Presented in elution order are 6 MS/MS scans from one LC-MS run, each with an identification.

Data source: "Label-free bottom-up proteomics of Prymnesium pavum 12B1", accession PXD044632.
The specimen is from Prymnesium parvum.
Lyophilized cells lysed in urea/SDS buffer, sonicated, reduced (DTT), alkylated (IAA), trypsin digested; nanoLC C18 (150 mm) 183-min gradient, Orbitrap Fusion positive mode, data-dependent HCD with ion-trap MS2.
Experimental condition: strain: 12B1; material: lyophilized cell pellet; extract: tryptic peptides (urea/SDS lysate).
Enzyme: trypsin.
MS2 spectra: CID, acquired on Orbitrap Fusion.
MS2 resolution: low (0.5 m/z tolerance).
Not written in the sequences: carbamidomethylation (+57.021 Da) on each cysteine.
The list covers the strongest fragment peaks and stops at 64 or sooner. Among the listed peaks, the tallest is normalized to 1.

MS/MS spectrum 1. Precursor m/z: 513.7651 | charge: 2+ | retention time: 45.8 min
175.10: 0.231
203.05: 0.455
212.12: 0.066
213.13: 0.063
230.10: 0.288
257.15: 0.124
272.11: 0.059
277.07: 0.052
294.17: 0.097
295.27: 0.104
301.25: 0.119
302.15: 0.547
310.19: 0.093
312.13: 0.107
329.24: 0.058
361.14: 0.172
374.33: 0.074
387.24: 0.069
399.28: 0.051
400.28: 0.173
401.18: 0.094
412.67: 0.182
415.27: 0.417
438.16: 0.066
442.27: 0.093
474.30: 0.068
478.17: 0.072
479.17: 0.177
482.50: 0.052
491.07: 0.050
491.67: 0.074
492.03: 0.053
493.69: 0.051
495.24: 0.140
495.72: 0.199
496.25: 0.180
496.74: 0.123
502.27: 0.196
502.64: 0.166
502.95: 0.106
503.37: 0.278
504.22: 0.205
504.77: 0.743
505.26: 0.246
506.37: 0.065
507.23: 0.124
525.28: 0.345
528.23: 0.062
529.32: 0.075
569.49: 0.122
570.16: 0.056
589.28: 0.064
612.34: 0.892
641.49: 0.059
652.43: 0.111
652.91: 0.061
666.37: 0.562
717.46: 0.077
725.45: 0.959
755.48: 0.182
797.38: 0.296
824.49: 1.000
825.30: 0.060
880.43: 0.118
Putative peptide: AMVLSSQYK
Reliability: high
Chemical formula: C45H75N11O14S
Peak annotations: a2 (175.10), b2 (203.05), b3 (302.15), y2 (310.19), a4 (387.24), y7++ (412.67), b4 (415.27), y3 (438.16), a5 (474.30), b5 (502.27), parent-H2O++ (504.77), y4 (525.28), b6 (589.28), y5 (612.34), b7 (717.46), y6 (725.45), y7 (824.49), y7 M+1 (825.30), b8 (880.43)

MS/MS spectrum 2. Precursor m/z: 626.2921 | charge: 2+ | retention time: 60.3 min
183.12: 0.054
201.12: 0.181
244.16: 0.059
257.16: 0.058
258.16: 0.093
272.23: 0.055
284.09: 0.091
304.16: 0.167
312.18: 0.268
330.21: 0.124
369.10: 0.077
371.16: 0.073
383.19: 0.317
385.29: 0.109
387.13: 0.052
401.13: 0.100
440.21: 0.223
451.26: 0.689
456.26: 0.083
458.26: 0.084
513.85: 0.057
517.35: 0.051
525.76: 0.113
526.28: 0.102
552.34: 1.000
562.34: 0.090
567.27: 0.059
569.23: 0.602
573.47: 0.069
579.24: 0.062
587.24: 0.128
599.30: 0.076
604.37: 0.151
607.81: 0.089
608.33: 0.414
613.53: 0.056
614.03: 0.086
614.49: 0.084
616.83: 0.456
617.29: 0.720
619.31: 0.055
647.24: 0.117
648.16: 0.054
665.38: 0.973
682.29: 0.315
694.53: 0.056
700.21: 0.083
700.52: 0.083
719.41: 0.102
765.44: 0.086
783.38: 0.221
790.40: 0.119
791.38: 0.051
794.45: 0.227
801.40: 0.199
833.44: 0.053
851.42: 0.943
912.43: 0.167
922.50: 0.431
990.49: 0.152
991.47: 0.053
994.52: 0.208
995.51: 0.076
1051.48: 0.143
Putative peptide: EAEAGELTFER
Reliability: high
Chemical formula: C53H82N14O21
Peak annotations: b2-H2O (183.12), b2 (201.12), y2 (304.16), b3-H2O (312.18), b3 (330.21), b4-H2O (383.19), b4 (401.13), b5-H2O (440.21), y3 (451.26), b5 (458.26), y9-H2O++ (517.35), y9++ (526.28), y4 (552.34), b6-H2O (569.23), b6 (587.24), parent-H2O++ (617.29), y5 (665.38), b7-H2O (682.29), b7 (700.21), b8-H2O (783.38), y6 (794.45), b8 (801.40), y7-H2O (833.44), y7 (851.42), y8 (922.50), y9 (1051.48)

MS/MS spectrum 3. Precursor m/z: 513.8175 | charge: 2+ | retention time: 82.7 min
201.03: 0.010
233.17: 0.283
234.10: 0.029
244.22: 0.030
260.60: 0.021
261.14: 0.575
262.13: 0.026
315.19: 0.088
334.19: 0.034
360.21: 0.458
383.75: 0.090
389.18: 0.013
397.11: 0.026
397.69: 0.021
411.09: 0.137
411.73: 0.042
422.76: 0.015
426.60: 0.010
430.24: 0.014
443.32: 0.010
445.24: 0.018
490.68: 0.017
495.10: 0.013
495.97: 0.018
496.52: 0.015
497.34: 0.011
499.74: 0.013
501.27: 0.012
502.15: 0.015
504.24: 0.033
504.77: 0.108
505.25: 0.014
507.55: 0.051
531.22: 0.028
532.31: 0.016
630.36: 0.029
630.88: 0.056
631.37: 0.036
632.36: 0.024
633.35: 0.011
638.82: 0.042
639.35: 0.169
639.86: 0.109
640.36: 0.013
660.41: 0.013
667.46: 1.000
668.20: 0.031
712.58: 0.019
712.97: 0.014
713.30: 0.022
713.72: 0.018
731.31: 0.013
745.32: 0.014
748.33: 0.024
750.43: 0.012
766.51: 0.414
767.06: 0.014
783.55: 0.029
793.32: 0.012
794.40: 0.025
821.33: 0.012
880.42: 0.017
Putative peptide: LFVPAALAPK
Reliability: high
Chemical formula: C51H83N11O11
Peak annotations: a2 (233.17), y2 (244.22), b2 (261.14), y3 (315.19), y7++ (334.19), b3 (360.21), y8++ (383.75), parent-H2O++ (504.77), y7 (667.46), y8 (766.51), b8 (783.55)

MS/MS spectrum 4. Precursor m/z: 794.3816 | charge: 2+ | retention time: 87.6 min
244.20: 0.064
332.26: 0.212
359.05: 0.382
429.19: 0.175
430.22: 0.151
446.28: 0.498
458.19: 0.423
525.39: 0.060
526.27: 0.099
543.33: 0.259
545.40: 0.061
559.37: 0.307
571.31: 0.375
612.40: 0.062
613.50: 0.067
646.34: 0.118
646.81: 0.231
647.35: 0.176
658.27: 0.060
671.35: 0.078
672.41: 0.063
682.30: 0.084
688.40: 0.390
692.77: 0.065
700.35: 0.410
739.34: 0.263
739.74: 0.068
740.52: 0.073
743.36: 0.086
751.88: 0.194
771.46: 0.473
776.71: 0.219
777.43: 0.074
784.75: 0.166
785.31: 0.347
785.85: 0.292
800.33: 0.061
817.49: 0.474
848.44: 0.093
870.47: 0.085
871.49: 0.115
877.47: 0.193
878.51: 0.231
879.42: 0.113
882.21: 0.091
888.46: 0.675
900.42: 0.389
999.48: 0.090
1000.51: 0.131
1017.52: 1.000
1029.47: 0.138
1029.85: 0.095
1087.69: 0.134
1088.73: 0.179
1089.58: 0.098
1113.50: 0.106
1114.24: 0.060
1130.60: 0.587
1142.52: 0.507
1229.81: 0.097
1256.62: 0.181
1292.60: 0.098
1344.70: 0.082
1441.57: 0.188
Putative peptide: GWDVIEAEELNGQK
Reliability: high
Chemical formula: C69H106N18O25
Peak annotations: b2 (244.20), y3 (332.26), b3 (359.05), y4-NH3 (429.19), y4 (446.28), b4 (458.19), a5 (543.33), y5 (559.37), b5 (571.31), y6-NH3 (671.35), b6-H2O (682.30), y6 (688.40), b6 (700.35), a7 (743.36), b7 (771.46), parent-H2O++ (785.31), y7-NH3 (800.33), y7 (817.49), y8-H2O (870.47), y8-NH3 (871.49), y8 (888.46), b8 (900.42), y9-H2O (999.48), y9-NH3 (1000.51), y9 (1017.52), b9 (1029.47), y10-NH3 (1113.50), y10 (1130.60), b10 (1142.52), y11 (1229.81), b11 (1256.62), y12 (1344.70), b13 (1441.57)

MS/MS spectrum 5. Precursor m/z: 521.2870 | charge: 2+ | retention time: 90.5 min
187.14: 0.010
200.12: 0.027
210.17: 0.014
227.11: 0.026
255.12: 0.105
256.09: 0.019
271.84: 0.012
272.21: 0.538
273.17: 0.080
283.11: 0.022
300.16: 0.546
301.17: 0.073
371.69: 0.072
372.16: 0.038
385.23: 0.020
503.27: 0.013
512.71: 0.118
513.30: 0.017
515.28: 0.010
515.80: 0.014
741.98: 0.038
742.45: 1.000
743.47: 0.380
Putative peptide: WIPDLIER
Reliability: fairly high
Chemical formula: C49H76N12O13
Peak annotations: a2 (272.21), b2-NH3 (283.11), b2 (300.16), y6++ (371.69), y6 (742.45), y6 M+1 (743.47)

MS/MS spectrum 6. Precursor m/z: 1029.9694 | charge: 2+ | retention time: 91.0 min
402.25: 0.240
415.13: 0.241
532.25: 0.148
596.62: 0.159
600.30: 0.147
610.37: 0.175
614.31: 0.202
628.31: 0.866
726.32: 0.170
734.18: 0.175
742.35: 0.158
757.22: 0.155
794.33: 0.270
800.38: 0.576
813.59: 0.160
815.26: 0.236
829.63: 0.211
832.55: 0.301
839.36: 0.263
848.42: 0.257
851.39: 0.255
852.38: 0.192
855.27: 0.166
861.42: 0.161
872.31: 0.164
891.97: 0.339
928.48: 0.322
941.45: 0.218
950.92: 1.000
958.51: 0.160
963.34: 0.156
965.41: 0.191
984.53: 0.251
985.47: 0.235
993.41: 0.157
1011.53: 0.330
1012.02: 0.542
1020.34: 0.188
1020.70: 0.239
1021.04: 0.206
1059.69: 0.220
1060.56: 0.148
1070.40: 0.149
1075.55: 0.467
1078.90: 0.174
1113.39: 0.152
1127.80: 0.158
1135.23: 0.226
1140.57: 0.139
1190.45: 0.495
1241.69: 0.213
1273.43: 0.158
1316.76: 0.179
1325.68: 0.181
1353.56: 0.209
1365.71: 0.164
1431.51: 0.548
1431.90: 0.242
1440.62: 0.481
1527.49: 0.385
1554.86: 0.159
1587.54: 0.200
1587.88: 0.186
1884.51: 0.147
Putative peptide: GTPYLSSYDFGAGDPEAGVR
Reliability: high
Chemical formula: C91H131N23O32
Peak annotations: y4 (402.25), b5 (532.25), y6-H2O (610.37), y6 (628.31), y7-NH3 (726.32), y8 (800.38), b8-H2O (851.39), y10 (928.48), y18++ (950.92), b9 (984.53), parent-H2O++ (1021.04), y11 (1075.55), b10-H2O (1113.39), y12 (1190.45), y13 (1353.56), b14 (1431.51), y14 (1440.62), y15 (1527.49)